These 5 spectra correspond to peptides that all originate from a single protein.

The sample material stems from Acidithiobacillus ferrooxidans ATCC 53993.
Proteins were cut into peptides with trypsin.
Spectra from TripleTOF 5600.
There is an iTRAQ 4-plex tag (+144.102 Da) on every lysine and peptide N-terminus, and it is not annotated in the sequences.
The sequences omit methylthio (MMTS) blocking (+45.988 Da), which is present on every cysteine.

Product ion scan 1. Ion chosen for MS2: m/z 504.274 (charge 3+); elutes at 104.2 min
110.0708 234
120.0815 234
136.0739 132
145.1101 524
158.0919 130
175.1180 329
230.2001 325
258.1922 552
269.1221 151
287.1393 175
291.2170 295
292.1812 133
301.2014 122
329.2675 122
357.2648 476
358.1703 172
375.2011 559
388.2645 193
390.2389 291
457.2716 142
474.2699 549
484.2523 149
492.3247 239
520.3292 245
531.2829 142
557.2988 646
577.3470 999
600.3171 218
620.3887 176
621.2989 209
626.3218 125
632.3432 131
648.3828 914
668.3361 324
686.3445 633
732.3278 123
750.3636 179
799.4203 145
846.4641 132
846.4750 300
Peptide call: IVYGALEM(ox)VAER
How sure: 99%
Assignments:
mz,ion
136.0739,Y immonium
145.1101,intact tag
158.0919,y1-NH3
175.1180,y1
230.2001,a1
258.1922,b1
287.1393,y2-NH3
329.2675,a2
357.2648,b2
358.1703,y3-NH3
375.2011,y3
474.2699,y4
492.3247,a3
520.3292,b3
577.3470,b4
620.3887,a5
621.2989,y5
648.3828,b5
686.3445,y6-CH4SO
732.3278,y6-H2O

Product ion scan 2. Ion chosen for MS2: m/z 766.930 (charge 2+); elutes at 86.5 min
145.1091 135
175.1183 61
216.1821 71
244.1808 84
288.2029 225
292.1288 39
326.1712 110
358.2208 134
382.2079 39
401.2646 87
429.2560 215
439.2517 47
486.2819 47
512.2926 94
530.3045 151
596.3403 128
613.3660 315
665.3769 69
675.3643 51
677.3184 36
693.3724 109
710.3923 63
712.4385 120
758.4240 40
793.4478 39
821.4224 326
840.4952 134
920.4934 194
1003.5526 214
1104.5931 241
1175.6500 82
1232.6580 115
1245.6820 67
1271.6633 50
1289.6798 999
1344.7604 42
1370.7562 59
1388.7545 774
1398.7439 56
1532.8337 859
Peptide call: VGGATYQVPVEIR
How sure: 99%
Assignments:
mz,ion
145.1091,intact tag
175.1183,y1
216.1821,a1
244.1808,b1
288.2029,y2
292.1288,internal YQ
326.1712,internal PVE
358.2208,b3
401.2646,a4
429.2560,b4
439.2517,internal PVEI
512.2926,b5-H2O
530.3045,b5
596.3403,y5-NH3
613.3660,y5
665.3769,a6
675.3643,b6-H2O
693.3724,b6
712.4385,y6
758.4240,precursor-NH3(2+)
821.4224,b7
840.4952,y7
920.4934,b8
1003.5526,y8
1104.5931,y9
1175.6500,y10
1232.6580,y11
1271.6633,y12-H2O
1289.6798,y12

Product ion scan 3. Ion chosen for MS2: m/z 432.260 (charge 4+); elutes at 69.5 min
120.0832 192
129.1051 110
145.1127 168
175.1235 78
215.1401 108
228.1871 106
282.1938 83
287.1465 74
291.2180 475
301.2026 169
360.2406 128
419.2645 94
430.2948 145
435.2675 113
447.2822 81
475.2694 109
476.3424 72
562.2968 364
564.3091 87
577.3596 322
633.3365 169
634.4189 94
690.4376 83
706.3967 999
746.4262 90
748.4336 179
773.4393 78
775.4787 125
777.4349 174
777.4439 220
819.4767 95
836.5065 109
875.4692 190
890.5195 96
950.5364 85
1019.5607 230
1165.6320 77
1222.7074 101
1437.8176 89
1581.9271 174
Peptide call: SKSDALEIFRK
How sure: 99%
Assignments:
mz,ion
120.0832,F immonium
291.2180,y1
476.3424,a2
577.3596,y3-NH3
690.4376,y4-NH3
706.3967,b4
777.4349,b5
819.4767,y5-NH3
836.5065,y5
890.5195,b6
1019.5607,b7

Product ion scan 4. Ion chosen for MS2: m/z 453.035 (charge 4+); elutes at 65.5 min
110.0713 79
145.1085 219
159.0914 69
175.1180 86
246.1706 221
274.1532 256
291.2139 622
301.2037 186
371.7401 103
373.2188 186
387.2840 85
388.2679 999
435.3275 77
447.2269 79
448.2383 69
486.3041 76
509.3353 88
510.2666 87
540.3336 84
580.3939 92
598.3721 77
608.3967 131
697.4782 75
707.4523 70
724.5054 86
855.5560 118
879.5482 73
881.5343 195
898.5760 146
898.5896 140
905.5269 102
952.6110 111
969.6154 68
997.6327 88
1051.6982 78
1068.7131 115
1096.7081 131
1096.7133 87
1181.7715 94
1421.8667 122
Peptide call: EVPKRVVLPDPK
How sure: 99%
Assignments:
mz,ion
145.1085,intact tag
274.1532,b1
291.2139,y1
371.7401,b4(2+)
373.2188,b2
388.2679,y2
540.3336,b7-NH3(2+)
881.5343,b5-NH3
898.5760,b5
997.6327,b6
1068.7131,a7
1096.7081,b7
1421.8667,b10

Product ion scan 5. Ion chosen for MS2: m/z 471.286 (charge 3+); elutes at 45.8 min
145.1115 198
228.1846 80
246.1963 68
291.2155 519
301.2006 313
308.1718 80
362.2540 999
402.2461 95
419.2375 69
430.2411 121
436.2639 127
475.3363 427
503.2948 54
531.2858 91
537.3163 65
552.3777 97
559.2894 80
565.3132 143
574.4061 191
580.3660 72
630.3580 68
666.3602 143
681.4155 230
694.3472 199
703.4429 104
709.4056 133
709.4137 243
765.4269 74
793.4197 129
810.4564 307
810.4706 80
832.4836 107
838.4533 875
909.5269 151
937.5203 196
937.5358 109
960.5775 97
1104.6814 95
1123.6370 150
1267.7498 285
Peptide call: YKEEVIAK
How sure: 99%
Assignments:
mz,ion
291.2155,y1
308.1718,b1
362.2540,y2
402.2461,internal KE
475.3363,y3
531.2858,internal KEE
552.3777,a2
574.4061,y4
580.3660,b2
630.3580,internal KEEV
681.4155,a3
703.4429,y5
709.4137,b3
810.4564,a4
832.4836,y6
838.4533,b4
909.5269,a5
937.5203,b5
1104.6814,y7

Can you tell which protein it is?
Small ribosomal subunit protein uS7 (rpsG, B5ELX5).

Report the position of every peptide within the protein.
EVPKRVVLPDPK (6-17), YKEEVIAK (18-25), IVYGALEMVAER (42-53), SKSDALEIFRK (54-64), VGGATYQVPVEIR (80-92).

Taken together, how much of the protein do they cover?
Out of 156 residues, 56; that is 36%.